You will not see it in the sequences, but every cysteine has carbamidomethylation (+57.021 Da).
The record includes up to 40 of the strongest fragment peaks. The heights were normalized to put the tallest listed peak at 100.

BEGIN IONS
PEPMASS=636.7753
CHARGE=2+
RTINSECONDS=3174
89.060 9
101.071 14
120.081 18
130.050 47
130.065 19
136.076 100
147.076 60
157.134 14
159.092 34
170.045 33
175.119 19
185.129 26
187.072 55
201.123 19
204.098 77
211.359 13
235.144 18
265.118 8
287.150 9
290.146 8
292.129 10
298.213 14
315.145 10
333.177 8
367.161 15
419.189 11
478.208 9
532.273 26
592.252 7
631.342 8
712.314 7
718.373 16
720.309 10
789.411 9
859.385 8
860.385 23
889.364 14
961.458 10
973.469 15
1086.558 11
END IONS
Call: QWYQNWYGQ
Posterior probability: 0.99
PTMs: none | Error: +0.1 ppm | Stretches of unproven order: Q1-W2, Q4-N5
Peak labels:
ion	m/z
a1+	101.071
y1-NH3+	130.050
Imm-Y	136.076
y1+	147.076
Imm-W	159.092
y2-NH3+	187.072
y2+	204.098
a2+	287.150
internal YQ	292.129
b2+	315.145
y3+	367.161
b3+	478.208
internal WYQN	592.252
b5+	720.309
b6-NH3+	889.364
Apparently also in the isolation window: IALLFYTDGEK, charge 2, m/z 635.34; its peaks: b2+ 185.129, b3+ 298.213, y3+ 333.177, y6+ 712.314, y7+ 859.385

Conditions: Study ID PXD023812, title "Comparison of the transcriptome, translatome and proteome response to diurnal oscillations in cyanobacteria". The sample comes from Synechocystis sp. PCC 6803 substr. GT-I. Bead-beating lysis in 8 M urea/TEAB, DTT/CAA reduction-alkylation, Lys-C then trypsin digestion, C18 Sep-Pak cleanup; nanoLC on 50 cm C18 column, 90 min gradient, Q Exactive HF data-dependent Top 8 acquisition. Experimental condition: strain: PCC 6803 substrain GT-I; material: cells; medium: BG-11; setting: turbidostat photobioreactor, artificial day-night light regime, 7% CO2. Digestion was done with trypsin. Acquired on Q Exactive HF with HCD.